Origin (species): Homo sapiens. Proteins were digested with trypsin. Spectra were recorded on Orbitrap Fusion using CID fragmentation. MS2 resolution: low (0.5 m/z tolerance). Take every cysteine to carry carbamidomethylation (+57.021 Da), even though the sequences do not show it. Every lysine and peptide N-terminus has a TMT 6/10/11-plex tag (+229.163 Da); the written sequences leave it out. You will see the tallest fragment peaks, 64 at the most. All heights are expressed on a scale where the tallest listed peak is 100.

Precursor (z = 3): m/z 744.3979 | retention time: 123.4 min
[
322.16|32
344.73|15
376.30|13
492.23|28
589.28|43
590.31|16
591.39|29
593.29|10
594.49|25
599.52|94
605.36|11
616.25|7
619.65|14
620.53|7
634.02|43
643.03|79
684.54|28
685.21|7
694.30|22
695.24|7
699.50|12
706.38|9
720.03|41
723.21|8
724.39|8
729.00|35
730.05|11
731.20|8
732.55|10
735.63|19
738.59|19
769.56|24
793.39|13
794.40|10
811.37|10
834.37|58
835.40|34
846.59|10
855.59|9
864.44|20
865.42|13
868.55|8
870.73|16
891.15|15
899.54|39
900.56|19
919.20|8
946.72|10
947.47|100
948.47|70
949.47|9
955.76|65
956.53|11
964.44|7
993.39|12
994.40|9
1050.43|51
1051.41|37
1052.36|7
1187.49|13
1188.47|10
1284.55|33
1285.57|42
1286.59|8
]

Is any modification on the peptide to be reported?
No, nothing to report.

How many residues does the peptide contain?
Number of residues: 18.

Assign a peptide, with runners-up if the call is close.
FDLTQIPHGEAVTAAEFR
Assignment confidence: probable, 90%

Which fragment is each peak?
{"y2": 322.16, "b2": 492.23, "b8++": 591.39, "y5": 593.29, "y11++": 594.49, "b3": 605.36, "y12++": 643.03, "b10++": 684.54, "y6": 694.30, "y6 isotope": 695.24, "y13++": 699.50, "b4": 706.38, "b11++": 720.03, "prec-H2O+++": 738.59, "b12++": 769.56, "y7": 793.39, "b13-NH3++ or b13-H2O++": 811.37, "b5": 834.37, "b5 isotope": 835.40, "b14-H2O++": 846.59, "b14++": 855.59, "y8": 864.44, "y8 isotope": 865.42, "y16++": 870.73, "b15++": 891.15, "b6": 947.47, "b6 isotope": 948.47, "b16++": 955.76, "y9": 993.39, "y9 isotope": 994.40, "y10": 1050.43, "y10 isotope": 1051.41, "y11": 1187.49, "y11 isotope": 1188.47, "y12": 1284.55}

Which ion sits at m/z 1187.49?
The peak at m/z 1187.49 comes from y11, that is, the last 11 residues (HGEAVTAAEFR), charge 1+.

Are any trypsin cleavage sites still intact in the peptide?
Zero missed sites.